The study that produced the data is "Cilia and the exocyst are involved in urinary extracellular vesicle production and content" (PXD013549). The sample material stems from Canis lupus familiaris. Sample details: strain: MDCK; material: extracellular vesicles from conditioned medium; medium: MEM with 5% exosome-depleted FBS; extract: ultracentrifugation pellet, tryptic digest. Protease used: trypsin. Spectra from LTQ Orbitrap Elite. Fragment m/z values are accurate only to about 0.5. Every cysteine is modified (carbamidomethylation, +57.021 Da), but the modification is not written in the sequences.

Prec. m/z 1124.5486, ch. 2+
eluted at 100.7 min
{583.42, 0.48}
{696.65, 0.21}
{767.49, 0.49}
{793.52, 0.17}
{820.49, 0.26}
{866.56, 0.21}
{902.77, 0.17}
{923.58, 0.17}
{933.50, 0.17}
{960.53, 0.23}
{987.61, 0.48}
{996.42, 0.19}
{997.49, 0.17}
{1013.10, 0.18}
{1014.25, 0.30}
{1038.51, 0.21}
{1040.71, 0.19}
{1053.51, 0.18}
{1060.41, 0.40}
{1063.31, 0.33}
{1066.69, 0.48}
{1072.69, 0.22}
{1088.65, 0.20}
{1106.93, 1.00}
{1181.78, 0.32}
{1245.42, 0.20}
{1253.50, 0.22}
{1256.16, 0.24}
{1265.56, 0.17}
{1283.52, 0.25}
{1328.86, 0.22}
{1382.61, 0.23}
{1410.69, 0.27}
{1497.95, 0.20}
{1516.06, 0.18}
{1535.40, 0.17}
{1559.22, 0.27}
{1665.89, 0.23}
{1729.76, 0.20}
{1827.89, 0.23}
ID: NCQGGFSSTQDTVVALHALSR 0.99
Molecular formula: C93H150N30O33S
Mass error: +5.5 ppm
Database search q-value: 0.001
Observed mass: 2247.083 Da
Specificity: one end was not made by the enzyme
Order taken from the database: N1-C2, G4-S7, T9-Q10, A15-L16, H17-R21
Assignments:
y5	583.42
y7	767.49
b8-H2O	820.49
y8	866.56
y18(2+)	923.58
y19(2+)	987.61
y10	1066.69
y11	1181.78
b12-H2O	1265.56
b12	1283.52
b13	1382.61
y13	1410.69
y14	1497.95
b16	1665.89
y18-H2O	1827.89